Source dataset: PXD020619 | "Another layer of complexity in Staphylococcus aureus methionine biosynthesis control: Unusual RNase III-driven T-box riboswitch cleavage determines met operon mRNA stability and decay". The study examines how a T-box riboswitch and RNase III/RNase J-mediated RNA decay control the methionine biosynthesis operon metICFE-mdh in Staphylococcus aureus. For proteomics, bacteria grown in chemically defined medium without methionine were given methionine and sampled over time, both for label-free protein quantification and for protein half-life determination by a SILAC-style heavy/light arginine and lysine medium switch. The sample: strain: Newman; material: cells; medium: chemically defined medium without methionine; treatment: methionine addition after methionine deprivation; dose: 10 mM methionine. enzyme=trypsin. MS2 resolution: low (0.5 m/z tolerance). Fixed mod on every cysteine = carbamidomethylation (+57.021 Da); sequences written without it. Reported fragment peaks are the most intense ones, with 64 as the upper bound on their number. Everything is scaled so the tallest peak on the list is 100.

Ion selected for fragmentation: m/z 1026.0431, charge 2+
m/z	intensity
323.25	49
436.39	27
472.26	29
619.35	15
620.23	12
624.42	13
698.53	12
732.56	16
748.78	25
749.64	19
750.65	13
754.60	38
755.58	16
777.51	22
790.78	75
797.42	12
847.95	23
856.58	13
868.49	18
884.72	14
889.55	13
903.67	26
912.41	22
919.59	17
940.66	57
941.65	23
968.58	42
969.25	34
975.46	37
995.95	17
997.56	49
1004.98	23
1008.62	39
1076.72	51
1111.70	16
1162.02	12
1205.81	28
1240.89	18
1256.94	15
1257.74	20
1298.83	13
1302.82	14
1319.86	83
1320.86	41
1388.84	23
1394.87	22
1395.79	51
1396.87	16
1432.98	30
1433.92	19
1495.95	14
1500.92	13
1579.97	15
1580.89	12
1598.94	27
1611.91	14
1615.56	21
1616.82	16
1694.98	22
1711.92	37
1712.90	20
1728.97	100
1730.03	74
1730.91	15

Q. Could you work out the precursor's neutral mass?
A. 2050.072 Da, i.e. (m/z − 1.00728) × 2.

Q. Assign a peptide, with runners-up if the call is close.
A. DIQDFINEK(+8.01)YNGAVIPAK(+8.01) (99%)

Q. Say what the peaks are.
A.
y3+ 323.25
y4+ 436.39
b4+ 472.26
b5+ 619.35
b6+ 732.56
y8+ 777.51
y14++ 790.78
y15++ 847.95
y9+ 940.66
y9+ iso1 941.65
y17++ 968.58
b8+ 975.46
y10+ 1076.72
b9+ 1111.70
y11+ 1205.81
b10-NH3+ 1257.74
y12-NH3+ 1302.82
y12+ 1319.86
y12+ iso1 1320.86
b11+ 1388.84
y13+ 1432.98
y13+ iso1 1433.92
y14+ 1579.97
y14+ iso1 1580.89
b14-NH3+ 1598.94
y15+ 1694.98
b15-NH3+ 1711.92
b15-NH3+ iso1 1712.90
b15+ 1728.97
b15+ iso1 1730.03

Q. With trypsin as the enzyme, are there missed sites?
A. Zero missed sites.

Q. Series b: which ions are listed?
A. b4, b5, b6, b8, b9, b11 and b15.

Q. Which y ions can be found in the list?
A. y3, y4, y8, y9, y10, y11, y12, y13, y14, y15 and y17.